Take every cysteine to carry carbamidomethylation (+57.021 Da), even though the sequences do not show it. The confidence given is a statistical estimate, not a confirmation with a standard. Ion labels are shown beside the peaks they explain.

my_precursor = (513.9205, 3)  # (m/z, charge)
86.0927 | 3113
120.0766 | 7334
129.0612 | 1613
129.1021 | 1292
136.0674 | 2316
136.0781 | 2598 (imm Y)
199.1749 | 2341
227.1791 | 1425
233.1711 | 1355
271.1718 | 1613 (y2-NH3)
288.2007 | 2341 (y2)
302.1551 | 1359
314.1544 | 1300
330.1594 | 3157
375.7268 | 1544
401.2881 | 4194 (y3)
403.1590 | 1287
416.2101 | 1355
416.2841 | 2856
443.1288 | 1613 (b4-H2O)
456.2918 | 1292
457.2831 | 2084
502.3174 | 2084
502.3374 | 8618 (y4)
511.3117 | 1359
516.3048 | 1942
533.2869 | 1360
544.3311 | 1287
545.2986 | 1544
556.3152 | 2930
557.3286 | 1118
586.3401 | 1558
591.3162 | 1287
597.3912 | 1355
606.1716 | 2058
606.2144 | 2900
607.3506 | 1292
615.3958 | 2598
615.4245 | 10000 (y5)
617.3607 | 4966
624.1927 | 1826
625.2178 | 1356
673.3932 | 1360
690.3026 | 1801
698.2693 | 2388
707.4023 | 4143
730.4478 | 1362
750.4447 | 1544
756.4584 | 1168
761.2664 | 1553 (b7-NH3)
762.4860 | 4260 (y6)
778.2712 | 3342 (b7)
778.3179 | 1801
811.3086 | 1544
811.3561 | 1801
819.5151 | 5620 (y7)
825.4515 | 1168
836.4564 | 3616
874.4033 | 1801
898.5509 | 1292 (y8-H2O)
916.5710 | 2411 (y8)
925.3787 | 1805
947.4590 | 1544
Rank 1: ECGNYPGFLTILR
Chance of being right: 0.99
Modified residues: only the fixed ones
Formula: C69H106N18O20S
Mass error: -10.0 ppm
Explained intensity: 33%
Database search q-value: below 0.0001
Taxon: Homo sapiens
Precursor neutral mass: 1538.740 Da

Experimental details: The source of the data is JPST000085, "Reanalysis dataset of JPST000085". The specimen is from Homo sapiens. Sample conditions: strain: 585A1 induced pluripotent stem cell line; material: cells. Protein digestion was performed with trypsin. The instrument used was TripleTOF 5600.